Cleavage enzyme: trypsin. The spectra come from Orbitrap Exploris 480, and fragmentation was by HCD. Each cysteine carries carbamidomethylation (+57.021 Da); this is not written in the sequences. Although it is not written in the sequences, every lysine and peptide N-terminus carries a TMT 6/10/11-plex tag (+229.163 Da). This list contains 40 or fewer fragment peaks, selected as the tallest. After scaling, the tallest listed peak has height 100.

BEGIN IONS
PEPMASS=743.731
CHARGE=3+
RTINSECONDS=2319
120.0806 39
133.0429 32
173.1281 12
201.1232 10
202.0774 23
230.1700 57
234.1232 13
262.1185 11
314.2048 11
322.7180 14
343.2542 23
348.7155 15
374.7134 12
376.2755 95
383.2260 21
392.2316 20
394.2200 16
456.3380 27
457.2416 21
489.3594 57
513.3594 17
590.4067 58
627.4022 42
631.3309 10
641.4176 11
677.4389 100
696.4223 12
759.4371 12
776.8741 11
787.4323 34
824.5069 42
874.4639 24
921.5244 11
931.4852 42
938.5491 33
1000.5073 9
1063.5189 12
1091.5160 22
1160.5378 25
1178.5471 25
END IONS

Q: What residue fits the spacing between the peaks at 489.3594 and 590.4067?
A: Measured gap 101.0473 versus residue mass 101.0477: a match to threonine (T).

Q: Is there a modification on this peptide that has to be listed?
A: No, nothing to report.

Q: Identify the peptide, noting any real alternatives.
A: LLGNCSGCSLNFSTLK, probability 0.99

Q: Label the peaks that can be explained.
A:
| m/z | ion |
|---|---|
| 677.4389 | y4 |
| 376.2755 | y1 |
| 590.4067 | y3 |
| 230.1700 | intact tag |
| 489.3594 | y2 |
| 931.4852 | b7 |
| 627.4022 | b4 |
| 824.5069 | y5 |
| 120.0806 | imm(F) |
| 787.4323 | b5 |
| 938.5491 | y6 |
| 133.0429 | imm(C(cam)) |
| 456.3380 | b2 |
| 1160.5378 | b9-H2O |
| 1178.5471 | b9 |
| 874.4639 | b6 |
| 343.2542 | b1 |
| 1091.5160 | b8 |
| 513.3594 | b3 |
| 234.1232 | internal NF-CO |
| 173.1281 | internal SL-CO |
| 1063.5189 | a8 |
| 759.4371 | a5 |
| 262.1185 | internal NF |
| 921.5244 | y6-NH3 |
| 201.1232 | internal SL |

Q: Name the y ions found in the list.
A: y1, y2, y3, y4, y5 and y6.